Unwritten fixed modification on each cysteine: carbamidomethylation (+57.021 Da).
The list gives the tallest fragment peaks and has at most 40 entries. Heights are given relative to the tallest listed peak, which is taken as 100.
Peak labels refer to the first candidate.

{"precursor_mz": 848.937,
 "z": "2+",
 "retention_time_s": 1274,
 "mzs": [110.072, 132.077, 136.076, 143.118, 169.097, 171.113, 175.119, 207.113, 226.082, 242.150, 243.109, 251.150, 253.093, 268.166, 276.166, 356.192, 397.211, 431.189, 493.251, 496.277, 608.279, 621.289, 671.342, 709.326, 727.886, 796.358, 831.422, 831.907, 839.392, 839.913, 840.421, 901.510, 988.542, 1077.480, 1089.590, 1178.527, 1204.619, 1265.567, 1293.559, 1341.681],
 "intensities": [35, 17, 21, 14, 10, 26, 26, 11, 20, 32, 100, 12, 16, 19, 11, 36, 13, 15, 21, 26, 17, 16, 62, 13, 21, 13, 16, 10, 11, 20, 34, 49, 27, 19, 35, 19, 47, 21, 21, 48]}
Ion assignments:
y1: 175.119
y9: 901.510
y10: 988.542
y11: 1089.590
y12: 1204.619
y13: 1341.681
y13++: 671.342
y14++: 727.886
b2: 243.109
b3: 356.192
b4: 493.251
b5: 608.279
b6: 709.326
b7: 796.358
b2-NH3: 226.082
p-NH3++: 840.421
int. IH: 251.150
int. HD: 253.093
imm H: 110.072
Peptide: NQIHDTSPGTLTGSIR, 0.90
Elemental formula: C70H117N23O26; Explained intensity: 63%; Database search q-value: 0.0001; Stretches of unproven order: N1-Q2, P8-I15
Further peaks fit a co-eluting peptide: GLAYDTSDDQQDITR, charge 2, m/z 849.38; its peaks: b2 171.113, b3 242.150, y2 276.166, b6 621.289, y9 1077.480, y10 1178.527, y11 1293.559

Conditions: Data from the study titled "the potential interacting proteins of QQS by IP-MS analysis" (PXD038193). Derived from Arabidopsis thaliana. The digestion used trypsin. Fragmentation: HCD; instrument: LTQ.